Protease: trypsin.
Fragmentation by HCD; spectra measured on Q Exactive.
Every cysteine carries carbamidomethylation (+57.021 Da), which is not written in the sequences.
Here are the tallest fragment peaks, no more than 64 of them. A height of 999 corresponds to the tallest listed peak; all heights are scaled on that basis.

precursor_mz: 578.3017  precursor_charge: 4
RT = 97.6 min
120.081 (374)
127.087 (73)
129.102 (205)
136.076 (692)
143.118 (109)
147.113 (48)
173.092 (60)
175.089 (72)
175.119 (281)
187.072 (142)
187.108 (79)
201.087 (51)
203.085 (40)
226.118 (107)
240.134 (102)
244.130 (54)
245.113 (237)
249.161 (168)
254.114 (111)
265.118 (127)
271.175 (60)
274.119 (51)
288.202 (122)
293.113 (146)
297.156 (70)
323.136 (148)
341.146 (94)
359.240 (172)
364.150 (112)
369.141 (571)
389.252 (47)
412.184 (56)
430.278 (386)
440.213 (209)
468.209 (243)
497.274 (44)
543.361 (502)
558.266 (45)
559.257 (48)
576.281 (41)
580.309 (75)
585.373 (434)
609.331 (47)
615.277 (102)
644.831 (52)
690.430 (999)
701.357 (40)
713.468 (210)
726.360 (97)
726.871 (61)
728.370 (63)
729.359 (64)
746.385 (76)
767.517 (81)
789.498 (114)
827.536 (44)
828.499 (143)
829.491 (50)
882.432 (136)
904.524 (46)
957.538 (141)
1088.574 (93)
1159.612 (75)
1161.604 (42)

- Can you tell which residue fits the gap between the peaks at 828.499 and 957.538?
  The residue mass of glutamate (E) is 129.043, which matches the gap of 129.039.

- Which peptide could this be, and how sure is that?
  1) QKGDFIGIYEAMEDKPVTIR (prob. 0.99)

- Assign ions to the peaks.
    120.081 b2-18(2+)
  136.076 imm(Y)
  175.119 y1
  240.134 b2-17
  271.175 y2-17
  288.202 y2
  297.156 b3-17
  364.150 int(YEA)
  389.252 y3
  412.184 b4-17
  558.266 b5-18
  559.257 b5-17
  576.281 b5
  580.309 y10(2+)
  585.373 y5
  644.831 y11(2+)
  713.468 y6
  726.360 y12(2+)
  728.370 b7-18
  729.359 b7-17
  746.385 b7
  828.499 y7
  957.538 y8
  1088.574 y9
  1159.612 y10

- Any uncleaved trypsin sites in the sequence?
  1 (after K2).

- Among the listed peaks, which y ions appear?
  y1, y2, y3, y5, y6, y7, y8, y9, y10, y11 and y12.